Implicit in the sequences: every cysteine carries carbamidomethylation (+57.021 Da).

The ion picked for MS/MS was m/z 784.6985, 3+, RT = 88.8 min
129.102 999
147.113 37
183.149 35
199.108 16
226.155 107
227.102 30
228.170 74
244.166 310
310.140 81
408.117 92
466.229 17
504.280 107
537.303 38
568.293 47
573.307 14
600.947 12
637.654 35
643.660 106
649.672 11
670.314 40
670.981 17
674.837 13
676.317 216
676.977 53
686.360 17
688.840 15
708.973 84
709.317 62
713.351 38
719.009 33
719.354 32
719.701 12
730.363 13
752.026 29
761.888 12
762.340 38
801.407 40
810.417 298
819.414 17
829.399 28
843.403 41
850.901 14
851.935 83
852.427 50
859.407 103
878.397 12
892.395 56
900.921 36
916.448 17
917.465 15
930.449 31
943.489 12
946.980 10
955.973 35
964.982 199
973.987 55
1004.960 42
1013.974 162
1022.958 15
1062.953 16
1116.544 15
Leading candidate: VKPET[Phospho]PPRQSHSGSIS[Phospho]PYPK
Match probability: 0.75
Could also be: VKPET[Phospho]PPRQSHS[Phospho]GSISPYPK, 0.10; VKPET[Phospho]PPRQSHSGS[Phospho]ISPYPK, 0.05
Positional isomers that this scan does not fully resolve.
Protein: Serine/arginine repetitive matrix protein 2 (SRRM2, Q9UQ35)
Residues: 979-998
Marked peaks for the leading candidate: [(129.102, "y1-H2O"), (244.166, "y2"), (810.417, "y15-H3PO4²⁺"), (1013.974, "y18-H3PO4²⁺"), (504.280, "y4"), (226.155, "y2-H2O"), (859.407, "y15²⁺"), (408.117, "int. PET[Phospho]"), (708.973, "y18³⁺"), (228.170, "b2"), (713.351, "y13-H3PO4²⁺"), (537.303, "b5-H3PO4"), (762.340, "y13²⁺"), (147.113, "y1"), (900.921, "y16-H3PO4²⁺"), (752.026, "prec-H3PO4³⁺"), (829.399, "b7"), (1062.953, "y18²⁺"), (917.465, "y9-H3PO4"), (850.901, "y15-NH3²⁺"), (573.307, "y5-H3PO4"), (761.888, "y14-H3PO4²⁺")]

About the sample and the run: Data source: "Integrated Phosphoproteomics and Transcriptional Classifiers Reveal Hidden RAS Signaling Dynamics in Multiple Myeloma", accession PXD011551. Sample organism: Homo sapiens. Sample conditions: health: multiple myeloma; strain: AMO-1; extract: phosphopeptide enrichment (Fe3+-IMAC). enzyme=trypsin. Fragment spectra were generated by HCD and measured on Q Exactive Plus.